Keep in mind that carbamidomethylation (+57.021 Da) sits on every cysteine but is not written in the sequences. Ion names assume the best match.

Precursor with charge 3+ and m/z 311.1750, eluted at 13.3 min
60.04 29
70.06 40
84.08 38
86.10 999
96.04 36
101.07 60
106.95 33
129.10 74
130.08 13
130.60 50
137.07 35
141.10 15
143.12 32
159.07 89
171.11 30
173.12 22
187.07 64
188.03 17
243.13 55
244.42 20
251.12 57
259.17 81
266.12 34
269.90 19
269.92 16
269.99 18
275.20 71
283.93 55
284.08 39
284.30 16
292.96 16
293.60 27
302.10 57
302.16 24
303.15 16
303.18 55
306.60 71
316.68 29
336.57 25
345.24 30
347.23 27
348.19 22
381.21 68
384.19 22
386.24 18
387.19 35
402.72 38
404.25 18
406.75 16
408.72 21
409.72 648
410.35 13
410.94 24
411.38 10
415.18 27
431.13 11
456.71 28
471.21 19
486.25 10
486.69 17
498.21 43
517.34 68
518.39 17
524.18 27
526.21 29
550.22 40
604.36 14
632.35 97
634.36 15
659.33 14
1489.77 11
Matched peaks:
275.20 y2
404.25 y3
517.34 y4
259.17 y4²⁺
632.35 y5
316.68 y5²⁺
381.21 y6²⁺
409.72 y7²⁺
171.11 b2
415.18 b4
129.10 y1-H2O
386.24 y3-H2O
384.19 b7-H2O²⁺
143.12 a2
387.19 a4
84.08 immonium K-NH3
86.10 immonium L/I
Proposed sequence: LGEDIEKK 99%
Modified residues: none
Matched intensity: 59%
Bonds covered: 6 of 7
Source protein: 3-oxoacyl-[acyl-carrier-protein] reductase (L484_006908, W9RYU2)
Residues: 268-275
Measured neutral mass: 930.503 Da
Order not shown by the fragments: none

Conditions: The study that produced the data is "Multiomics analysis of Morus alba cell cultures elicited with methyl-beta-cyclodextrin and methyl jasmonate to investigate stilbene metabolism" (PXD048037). Derived from Morus alba. Experimental condition: material: suspension culture cells; extract: total protein, phenol extraction, tryptic digest; time: 72 h. Digestion protease: trypsin. Acquisition: CID on 6550 iFunnel Q-TOF LC/MS.